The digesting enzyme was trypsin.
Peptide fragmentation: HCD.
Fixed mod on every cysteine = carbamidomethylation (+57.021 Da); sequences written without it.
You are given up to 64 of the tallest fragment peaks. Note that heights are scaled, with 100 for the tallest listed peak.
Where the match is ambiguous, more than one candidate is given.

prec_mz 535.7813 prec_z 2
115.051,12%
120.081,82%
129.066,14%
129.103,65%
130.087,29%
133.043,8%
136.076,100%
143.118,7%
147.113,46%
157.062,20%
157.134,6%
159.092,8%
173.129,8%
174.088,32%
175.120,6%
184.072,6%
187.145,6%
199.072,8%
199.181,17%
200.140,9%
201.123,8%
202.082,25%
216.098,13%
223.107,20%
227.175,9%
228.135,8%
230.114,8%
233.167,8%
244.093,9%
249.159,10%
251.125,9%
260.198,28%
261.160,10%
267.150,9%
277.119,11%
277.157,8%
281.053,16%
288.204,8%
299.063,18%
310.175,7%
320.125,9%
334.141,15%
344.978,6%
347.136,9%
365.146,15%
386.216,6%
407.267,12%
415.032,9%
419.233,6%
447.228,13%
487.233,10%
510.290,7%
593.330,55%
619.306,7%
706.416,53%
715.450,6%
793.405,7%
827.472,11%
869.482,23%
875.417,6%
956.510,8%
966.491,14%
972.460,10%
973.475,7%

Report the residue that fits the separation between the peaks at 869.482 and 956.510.
The interval measures 87.028 and matches serine (S), residue mass 87.032.

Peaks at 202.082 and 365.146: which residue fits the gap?
The step is 163.064; tyrosine (Y) has residue mass 163.063 and matches it.

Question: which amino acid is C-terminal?
K = lysine.

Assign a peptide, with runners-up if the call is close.
NSYLGEFIK
Assignment confidence: very high, 99%
Lower-ranked matches: none

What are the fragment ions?
y1 147.113; y2 260.198; y3 407.267; y5 593.330; y6 706.416; y7 869.482; y8 956.510; b2 202.082; b3 365.146; y1-H2O 129.103; y1-NH3 130.087; b2-H2O 184.072; b3-H2O 347.136; a2 174.088; FI-CO internal 233.167; YL-CO internal 249.159; FI internal 261.160; EF internal 277.119; YL internal 277.157; GEF internal 334.141; LGEF internal 447.228; immonium F 120.081; immonium Y 136.076

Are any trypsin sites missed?
Missed cleavages: none.